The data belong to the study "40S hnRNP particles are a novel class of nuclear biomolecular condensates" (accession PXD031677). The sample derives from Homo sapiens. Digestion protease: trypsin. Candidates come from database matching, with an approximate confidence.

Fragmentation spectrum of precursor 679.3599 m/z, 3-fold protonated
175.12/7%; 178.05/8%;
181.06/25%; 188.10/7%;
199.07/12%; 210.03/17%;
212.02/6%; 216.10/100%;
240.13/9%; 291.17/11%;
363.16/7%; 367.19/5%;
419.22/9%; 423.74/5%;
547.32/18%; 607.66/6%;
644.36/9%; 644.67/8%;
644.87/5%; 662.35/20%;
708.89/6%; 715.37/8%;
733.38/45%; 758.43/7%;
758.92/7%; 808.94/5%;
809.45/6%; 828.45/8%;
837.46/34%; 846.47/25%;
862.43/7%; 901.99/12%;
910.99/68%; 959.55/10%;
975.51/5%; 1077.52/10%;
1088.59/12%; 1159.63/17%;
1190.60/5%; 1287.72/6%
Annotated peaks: -
Proposed sequence: none found
Measured neutral mass: 2035.058 Da